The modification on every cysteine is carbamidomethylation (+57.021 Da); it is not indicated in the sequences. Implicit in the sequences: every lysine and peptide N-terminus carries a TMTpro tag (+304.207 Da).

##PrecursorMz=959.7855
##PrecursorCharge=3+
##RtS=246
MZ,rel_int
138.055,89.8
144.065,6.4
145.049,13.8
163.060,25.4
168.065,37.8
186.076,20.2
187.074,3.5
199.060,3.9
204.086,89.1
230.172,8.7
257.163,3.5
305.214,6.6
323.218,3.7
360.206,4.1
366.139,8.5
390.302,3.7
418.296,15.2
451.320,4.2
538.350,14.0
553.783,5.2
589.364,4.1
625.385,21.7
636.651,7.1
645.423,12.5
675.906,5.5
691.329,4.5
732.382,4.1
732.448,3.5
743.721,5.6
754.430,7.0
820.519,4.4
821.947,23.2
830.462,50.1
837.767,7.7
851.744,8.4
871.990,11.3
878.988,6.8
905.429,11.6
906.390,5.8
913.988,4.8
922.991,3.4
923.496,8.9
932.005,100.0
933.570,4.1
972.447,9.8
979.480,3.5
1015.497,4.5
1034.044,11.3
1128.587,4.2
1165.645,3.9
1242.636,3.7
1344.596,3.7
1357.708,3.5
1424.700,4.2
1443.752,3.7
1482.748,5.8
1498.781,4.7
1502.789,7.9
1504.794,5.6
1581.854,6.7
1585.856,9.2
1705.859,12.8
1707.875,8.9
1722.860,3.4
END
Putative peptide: LN[Glycan:HexNAc2Hex5]ITCESSK at M+1
Match confidence: 90%
Mods: an N-glycan of composition HexNAc2Hex5 on N2
Molecular formula: C104[13C]14H200N16[15N]4O58S
Calculated monoisotopic mass: 2875.3387 Da
Bond coverage: 7 of 8
Protein match: Anoctamin-6 (ANO6, Q4KMQ2)
Protein positions: 360-368
Measured neutral mass: 2876.335 Da (M+1 peak)
Residues whose order the peaks leave open: T4-C5
Peaks accounted for:
451.320  y(1)
538.350  y(2)
625.385  y(3)
754.430  y(4)
1015.497  y(6)
1128.587  y(7)
1242.636  y(8)
418.296  b(1)
645.423  b(3)
390.302  a(1)
138.055  HexNAc fragment oxonium
144.065  HexNAc fragment oxonium
168.065  HexNAc-2H2O oxonium
186.076  HexNAc-H2O oxonium
204.086  HexNAc oxonium
366.139  HexHexNAc oxonium
830.462  Y0^2+
932.005  Y1^2+
305.214  cleaved tag

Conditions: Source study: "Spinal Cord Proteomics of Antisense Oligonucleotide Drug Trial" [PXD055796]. Sample origin: Homo sapiens. Digest: trypsin. The instrument in this experiment was Orbitrap Astral; ions were fragmented by HCD.